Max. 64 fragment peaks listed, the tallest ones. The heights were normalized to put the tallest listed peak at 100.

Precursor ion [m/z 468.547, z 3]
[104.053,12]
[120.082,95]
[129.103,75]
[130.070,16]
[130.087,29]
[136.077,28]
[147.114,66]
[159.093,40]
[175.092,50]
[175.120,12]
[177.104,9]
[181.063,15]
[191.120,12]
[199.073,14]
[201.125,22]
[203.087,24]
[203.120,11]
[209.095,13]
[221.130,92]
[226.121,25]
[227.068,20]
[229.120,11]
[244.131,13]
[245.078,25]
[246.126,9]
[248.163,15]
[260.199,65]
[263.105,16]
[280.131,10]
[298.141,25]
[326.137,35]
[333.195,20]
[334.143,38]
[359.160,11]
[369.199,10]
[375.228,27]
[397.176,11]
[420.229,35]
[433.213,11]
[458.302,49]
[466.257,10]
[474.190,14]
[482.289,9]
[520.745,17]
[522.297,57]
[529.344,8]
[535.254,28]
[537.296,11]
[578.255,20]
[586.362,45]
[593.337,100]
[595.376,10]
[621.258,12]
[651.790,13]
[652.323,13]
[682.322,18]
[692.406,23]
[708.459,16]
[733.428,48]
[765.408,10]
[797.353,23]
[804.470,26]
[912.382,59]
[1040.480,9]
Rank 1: TFDKDDFDSWK
Match confidence: 0.99
Modifications: none
Explained intensity: 39%
Bond coverage: 10 of 10
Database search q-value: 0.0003
Identified fragments: y1 (147.114), y2 (333.195), y3 (420.229), y4 (535.254), y5 (682.322), y6 (797.353), y7 (912.382), y8 (1040.480), y8++ (520.745), y9++ (578.255), y10++ (651.790), y1-H2O (129.103), y1-NH3 (130.087), a2 (221.130), internal DKD (359.160), internal DKDD (474.190), immonium F (120.082), immonium W (159.093)
Probably co-isolated: MAFGAPLTK (2+, m/z 468.26): b2 (203.087), y2 (248.163), y4 (458.302), y6 (586.362), y7 (733.428), y8 (804.470)

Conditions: Enzyme used for proteolysis: trypsin. Measured on Orbitrap Fusion Lumos (HCD).